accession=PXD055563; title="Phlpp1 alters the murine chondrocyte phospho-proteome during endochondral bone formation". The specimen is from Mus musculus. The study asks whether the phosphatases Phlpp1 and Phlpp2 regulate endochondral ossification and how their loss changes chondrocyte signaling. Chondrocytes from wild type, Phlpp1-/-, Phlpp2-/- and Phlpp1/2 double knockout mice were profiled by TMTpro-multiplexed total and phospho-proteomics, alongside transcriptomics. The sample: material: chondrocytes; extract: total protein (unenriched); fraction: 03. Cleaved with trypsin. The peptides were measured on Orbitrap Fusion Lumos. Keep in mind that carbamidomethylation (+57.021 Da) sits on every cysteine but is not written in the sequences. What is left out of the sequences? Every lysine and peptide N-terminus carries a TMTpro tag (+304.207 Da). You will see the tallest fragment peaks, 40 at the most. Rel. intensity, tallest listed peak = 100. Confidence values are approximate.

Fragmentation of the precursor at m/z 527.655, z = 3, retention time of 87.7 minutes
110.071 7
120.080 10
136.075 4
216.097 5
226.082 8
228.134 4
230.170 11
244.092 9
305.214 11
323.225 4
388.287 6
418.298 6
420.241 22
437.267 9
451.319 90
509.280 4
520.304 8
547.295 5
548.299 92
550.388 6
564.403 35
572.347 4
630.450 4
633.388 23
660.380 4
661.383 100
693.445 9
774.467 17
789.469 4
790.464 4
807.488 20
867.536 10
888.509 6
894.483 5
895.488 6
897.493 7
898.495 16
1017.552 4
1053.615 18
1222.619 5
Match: DQLINELK (confidence 99%)
Mods: only the fixed ones; Formula: C58[13C]14H123N13[15N]4O21; Explained intensity: 75%; From protein: Golgin subfamily A member 3 (Golga3, P55937); Order taken from the database: none
Annotated peaks: 216.097 NE-CO internal | 226.082 NE-H2O internal | 228.134 IN internal | 244.092 NE internal | 305.214 whole tag | 420.241 b1 | 451.319 y1 | 520.304 a2 | 548.299 b2 | 564.403 y2 | 633.388 a3 | 661.383 b3 | 693.445 y3 | 774.467 b4 | 790.464 y4-NH3 | 807.488 y4 | 888.509 b5 | 1017.552 b6